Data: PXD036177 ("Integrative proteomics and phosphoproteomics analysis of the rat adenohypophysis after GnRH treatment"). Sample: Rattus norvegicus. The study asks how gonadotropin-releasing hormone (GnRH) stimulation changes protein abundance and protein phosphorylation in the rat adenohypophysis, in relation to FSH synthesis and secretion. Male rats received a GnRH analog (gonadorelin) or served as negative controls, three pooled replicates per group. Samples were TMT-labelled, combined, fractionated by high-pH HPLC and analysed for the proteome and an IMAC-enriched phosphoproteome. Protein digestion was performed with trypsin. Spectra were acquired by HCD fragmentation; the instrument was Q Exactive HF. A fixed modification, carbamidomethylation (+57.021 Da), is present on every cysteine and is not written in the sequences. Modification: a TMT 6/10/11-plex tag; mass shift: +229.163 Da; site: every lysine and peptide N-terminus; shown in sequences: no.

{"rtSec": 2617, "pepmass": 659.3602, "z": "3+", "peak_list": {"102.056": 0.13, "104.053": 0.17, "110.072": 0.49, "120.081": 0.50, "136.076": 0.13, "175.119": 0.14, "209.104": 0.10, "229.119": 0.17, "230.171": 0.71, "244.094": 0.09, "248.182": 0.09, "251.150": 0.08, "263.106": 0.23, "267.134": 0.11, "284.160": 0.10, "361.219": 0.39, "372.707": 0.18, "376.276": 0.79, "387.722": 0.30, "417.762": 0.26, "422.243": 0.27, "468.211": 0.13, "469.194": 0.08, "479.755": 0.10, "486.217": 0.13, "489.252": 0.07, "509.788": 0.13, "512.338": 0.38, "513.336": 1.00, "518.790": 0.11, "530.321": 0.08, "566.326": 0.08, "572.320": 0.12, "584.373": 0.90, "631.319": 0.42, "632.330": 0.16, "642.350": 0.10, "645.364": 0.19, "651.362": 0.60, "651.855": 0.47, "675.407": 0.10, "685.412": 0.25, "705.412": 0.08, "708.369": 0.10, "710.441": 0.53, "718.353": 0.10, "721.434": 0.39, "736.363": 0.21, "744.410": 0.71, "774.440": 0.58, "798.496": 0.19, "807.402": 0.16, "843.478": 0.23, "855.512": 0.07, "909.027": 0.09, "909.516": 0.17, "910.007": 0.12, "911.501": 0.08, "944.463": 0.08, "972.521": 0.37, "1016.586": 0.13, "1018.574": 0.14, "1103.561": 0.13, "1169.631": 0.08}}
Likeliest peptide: SGDAAIVEMVPGKPM(+15.99) (confidence 0.70); or SGDAAIVEMVPGKP(+15.99)M (confidence 0.15); or SGDAAIVEMVP(+15.99)GKPM (confidence 0.10)
Localization is not certain.
Precursor neutral mass: 1975.059 Da
Peak assignments, taking the likeliest candidate: {"102.056": "Imm-E", "104.053": "Imm-M", "230.171": "cleaved tag", "244.094": "GDA internal", "263.106": "y2", "387.722": "y5^2+", "489.252": "b3", "512.338": "PGK internal", "631.319": "b5", "710.441": "y5-64", "744.410": "b6", "774.440": "y5", "843.478": "b7", "972.521": "b8", "1103.561": "b9"}